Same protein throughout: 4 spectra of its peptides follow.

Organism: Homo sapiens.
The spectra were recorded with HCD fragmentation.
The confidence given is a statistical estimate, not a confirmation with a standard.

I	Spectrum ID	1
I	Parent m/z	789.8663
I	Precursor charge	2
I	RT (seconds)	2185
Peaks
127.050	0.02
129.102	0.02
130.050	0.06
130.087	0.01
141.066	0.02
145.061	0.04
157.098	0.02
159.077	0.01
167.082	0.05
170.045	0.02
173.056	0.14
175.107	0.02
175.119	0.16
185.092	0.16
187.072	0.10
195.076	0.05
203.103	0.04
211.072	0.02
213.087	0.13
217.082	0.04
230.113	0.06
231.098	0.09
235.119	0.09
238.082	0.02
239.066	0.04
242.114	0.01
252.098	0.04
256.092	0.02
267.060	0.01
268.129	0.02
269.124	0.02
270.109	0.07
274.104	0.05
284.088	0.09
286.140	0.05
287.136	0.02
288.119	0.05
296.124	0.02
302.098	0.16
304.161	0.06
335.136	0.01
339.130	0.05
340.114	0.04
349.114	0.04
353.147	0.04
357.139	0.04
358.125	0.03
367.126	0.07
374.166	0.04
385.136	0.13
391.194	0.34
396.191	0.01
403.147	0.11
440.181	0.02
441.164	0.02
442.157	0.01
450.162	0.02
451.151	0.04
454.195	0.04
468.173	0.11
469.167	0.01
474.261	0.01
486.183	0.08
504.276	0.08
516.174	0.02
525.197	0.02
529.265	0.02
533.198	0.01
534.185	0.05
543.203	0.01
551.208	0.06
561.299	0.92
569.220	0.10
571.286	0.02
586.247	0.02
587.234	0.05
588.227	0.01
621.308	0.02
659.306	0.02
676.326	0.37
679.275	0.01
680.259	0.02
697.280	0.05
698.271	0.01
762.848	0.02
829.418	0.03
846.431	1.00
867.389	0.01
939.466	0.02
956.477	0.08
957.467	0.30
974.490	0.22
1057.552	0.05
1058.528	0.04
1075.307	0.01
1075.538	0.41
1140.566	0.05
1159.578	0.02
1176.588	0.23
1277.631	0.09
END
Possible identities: {"N(deam)GETTTQGLDGLSER": "99%"}
Assignments: {"y1": 175.119, "y2": 304.161, "y3": 391.194, "y4": 504.276, "y5": 561.299, "y6": 676.326, "y8": 846.431, "y9": 974.490, "y10": 1075.538, "y11": 1176.588, "y12": 1277.631, "b2": 173.056, "b3": 302.098, "b4": 403.147, "y2-NH3": 287.136, "y3-NH3": 374.166, "y6-NH3": 659.306, "y9-H2O": 956.477, "y9-NH3": 957.467, "y10-H2O 2+": 529.265, "b3-H2O": 284.088, "b4-H2O": 385.136, "b5-H2O": 486.183, "b6-H2O": 587.234, "a2": 145.061, "a3": 274.104, "internal GE-CO": 159.077, "internal TT-CO": 175.107, "internal TT-H2O": 185.092, "internal GE": 187.072, "internal TT": 203.103, "internal ET-H2O": 213.087, "internal SE": 217.082, "internal TQ": 230.113, "internal ET": 231.098, "internal GET-H2O": 270.109, "internal GLD": 286.140, "internal GET": 288.119}

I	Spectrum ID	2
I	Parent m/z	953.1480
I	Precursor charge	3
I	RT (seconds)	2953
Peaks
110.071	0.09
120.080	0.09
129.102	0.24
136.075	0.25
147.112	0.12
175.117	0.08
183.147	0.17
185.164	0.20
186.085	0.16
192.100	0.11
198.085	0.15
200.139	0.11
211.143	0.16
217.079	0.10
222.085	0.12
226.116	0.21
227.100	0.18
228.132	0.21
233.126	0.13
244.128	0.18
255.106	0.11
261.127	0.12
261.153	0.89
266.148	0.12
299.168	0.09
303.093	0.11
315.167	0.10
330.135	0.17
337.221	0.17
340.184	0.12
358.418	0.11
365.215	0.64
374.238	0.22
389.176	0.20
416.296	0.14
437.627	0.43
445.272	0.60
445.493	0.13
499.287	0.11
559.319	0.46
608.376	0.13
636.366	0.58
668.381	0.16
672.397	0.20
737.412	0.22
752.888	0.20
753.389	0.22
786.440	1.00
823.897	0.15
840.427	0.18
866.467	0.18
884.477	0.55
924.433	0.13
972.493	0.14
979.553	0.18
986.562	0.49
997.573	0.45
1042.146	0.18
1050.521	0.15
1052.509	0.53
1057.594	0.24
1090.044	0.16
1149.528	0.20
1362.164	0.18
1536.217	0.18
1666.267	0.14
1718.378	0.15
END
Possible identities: {"PPAVTGITFLSGGQSEEEASINLNAINK": "99%"}
Assignments: {"y1": 147.112, "y2": 261.153, "y3": 374.238, "y4": 445.272, "y5": 559.319, "y6": 672.397, "y7": 786.440, "y9": 986.562, "y10": 1057.594, "b3": 266.148, "b4": 365.215, "b7": 636.366, "b8": 737.412, "b9": 884.477, "b10": 997.573, "y1-H2O": 129.102, "y2-NH3": 244.128, "y20-NH3 2+": 1052.509, "b9-H2O": 866.467, "b10-H2O": 979.553, "a4": 337.221, "internal GQ": 186.085, "internal IN-CO": 200.139, "internal SE": 217.079, "internal IN": 228.132, "internal LNA": 299.168, "imm. F": 120.080}

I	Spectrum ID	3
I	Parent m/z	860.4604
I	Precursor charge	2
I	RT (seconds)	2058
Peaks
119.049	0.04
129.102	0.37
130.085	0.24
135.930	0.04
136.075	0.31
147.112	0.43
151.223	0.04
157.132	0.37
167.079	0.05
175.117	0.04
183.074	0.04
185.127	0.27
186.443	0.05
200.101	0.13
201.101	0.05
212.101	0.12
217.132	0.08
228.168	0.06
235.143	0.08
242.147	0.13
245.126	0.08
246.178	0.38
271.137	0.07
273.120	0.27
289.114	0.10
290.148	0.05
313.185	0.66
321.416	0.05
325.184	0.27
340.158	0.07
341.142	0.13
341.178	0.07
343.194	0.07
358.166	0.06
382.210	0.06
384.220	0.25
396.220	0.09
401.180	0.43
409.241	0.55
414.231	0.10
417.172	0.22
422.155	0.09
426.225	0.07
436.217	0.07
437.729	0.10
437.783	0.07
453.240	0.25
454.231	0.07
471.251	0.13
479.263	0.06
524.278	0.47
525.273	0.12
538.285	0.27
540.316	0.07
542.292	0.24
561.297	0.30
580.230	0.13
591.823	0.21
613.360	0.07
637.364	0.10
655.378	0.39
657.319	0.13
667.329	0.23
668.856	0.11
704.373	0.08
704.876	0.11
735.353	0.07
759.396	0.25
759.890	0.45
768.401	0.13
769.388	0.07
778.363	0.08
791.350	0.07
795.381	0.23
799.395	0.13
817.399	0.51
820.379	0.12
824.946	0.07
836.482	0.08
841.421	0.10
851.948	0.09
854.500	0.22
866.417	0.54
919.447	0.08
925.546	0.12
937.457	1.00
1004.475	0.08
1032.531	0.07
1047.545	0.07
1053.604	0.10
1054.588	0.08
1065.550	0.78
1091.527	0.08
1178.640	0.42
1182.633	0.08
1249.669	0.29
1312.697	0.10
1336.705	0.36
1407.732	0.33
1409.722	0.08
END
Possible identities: {"(ac)-KKENLKAAQEEYVK": "95%"}
Assignments: {"y1": 147.112, "y2": 246.178, "y3": 409.241, "y4": 538.285, "y5": 667.329, "y6": 795.381, "y7": 866.417, "y8": 937.457, "y9": 1065.550, "y10": 1178.640, "b4": 542.292, "b5": 655.378, "b7": 854.500, "b8": 925.546, "b9": 1053.604, "b10": 1182.633, "b10 2+": 591.823, "y1-H2O": 129.102, "y1-NH3": 130.085, "y2-H2O": 228.168, "y6-NH3": 778.363, "y8-H2O": 919.447, "y9-H2O": 1047.545, "b4-H2O": 524.278, "b4-NH3": 525.273, "b5-H2O": 637.364, "b7-H2O": 836.482, "precursor-NH3 2+": 851.948, "internal AQ": 200.101, "internal AAQ": 271.137, "internal EEY": 422.155, "imm. Y": 136.075}

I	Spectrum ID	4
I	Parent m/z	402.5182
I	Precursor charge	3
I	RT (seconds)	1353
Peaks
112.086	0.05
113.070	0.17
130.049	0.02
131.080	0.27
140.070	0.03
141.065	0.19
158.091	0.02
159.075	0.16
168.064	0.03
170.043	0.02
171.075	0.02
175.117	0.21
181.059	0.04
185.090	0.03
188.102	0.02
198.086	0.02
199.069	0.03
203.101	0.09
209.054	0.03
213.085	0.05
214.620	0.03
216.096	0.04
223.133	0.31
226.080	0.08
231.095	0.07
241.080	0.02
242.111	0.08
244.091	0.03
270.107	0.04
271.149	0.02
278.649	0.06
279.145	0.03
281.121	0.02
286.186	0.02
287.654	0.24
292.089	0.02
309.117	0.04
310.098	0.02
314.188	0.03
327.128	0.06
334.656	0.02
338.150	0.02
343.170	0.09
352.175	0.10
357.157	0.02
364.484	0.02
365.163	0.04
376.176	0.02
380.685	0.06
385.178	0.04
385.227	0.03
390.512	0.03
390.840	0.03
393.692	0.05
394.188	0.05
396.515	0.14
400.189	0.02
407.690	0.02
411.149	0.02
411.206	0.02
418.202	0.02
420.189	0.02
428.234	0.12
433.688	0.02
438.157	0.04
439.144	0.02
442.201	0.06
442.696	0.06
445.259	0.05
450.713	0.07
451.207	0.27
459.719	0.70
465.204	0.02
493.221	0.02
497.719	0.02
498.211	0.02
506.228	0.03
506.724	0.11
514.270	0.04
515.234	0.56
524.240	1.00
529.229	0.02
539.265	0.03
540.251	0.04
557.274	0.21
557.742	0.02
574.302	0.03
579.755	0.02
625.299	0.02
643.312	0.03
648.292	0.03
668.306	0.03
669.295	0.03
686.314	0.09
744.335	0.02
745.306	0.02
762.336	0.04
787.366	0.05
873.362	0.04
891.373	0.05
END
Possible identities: {"GTENTEENRR": "99%"}
Assignments: {"y1": 175.117, "y3": 445.259, "y3 2+": 223.133, "y4": 574.302, "y4 2+": 287.654, "y5 2+": 352.175, "y7 2+": 459.719, "y8 2+": 524.240, "b2": 159.075, "y1-NH3": 158.091, "y2-NH3": 314.188, "y3-NH3": 428.234, "y3-NH3 2+": 214.620, "y4-NH3": 557.274, "y4-H2O 2+": 278.649, "y5-NH3": 686.314, "y5-H2O 2+": 343.170, "y6-NH3": 787.366, "y6-H2O 2+": 393.692, "y6-NH3 2+": 394.188, "y7-H2O 2+": 450.713, "y7-NH3 2+": 451.207, "y8-H2O 2+": 515.234, "b2-H2O": 141.065, "b3-H2O": 270.107, "a2": 131.080, "precursor-H2O 3+": 396.515, "internal NT-CO": 188.102, "internal NT-H2O": 198.086, "internal TE-CO": 203.101, "internal TE-H2O": 213.085, "internal NT": 216.096, "internal EN-H2O": 226.080, "internal TE": 231.095, "internal EN": 244.091, "internal NR": 271.149, "internal ENR": 400.189, "internal EENR": 529.229, "imm. R-NH3": 112.086}

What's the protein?
Fructose-bisphosphate aldolase A (ALDOA, P04075).

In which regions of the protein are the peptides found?
GTENTEENRR (48-57), NGETTTQGLDGLSER (120-134), PPAVTGITFLSGGQSEEEASINLNAINK (262-289), KKENLKAAQEEYVK (317-330).

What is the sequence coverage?
That is 67 of 364 residues, so 18%.